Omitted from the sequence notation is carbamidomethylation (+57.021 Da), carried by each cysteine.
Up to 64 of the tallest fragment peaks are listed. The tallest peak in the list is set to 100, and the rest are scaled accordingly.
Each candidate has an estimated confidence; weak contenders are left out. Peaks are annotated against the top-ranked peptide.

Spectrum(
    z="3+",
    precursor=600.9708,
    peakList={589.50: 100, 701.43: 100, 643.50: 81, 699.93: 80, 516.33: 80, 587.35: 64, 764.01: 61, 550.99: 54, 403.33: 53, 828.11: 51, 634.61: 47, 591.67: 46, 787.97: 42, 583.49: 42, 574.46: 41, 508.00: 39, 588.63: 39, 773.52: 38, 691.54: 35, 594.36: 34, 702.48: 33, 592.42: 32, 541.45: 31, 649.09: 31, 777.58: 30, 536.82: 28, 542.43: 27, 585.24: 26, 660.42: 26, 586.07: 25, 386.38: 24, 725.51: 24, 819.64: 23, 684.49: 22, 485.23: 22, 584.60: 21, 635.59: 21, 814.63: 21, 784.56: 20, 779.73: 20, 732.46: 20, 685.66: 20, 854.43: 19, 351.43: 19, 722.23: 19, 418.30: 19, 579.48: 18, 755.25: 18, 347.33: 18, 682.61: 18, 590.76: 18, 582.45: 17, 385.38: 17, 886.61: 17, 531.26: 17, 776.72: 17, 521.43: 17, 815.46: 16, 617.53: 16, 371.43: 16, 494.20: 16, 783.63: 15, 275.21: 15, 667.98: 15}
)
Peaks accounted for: y2+ 275.21, y3+ 403.33, y4+ 516.33, y5+ 587.35, y6+ 701.43, y6++ 351.43, y7+ 814.63, y10++ 594.36, b8++ 494.20, b9++ 550.99, b11++ 643.50, b12++ 699.93, b13++ 764.01, b14++ 828.11, y6+ 13C 702.48
Putative peptide: EKENLEDELNALQQK
How sure: confident, 99%
Calculated monoisotopic mass: 1799.8901 Da | Share of listed intensity explained: 37% | Cleavages seen: 8 of 14 | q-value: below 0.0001 | Precursor neutral mass: 1799.891 Da | Residues the ladder does not order: E1-L5, E6-E8

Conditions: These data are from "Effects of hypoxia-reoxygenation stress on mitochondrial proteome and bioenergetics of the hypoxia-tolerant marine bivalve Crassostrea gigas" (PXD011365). The sample analysed here came from Magallana gigas. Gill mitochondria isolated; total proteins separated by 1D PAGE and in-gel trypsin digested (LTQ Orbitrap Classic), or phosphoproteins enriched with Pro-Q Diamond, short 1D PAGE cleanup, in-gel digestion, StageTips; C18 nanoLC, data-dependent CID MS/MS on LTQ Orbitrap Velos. The sample: material: gill mitochondria; extract: phosphoprotein-enriched mitochondrial proteins. Enzyme: trypsin. Fragment tolerance: 0.5 m/z.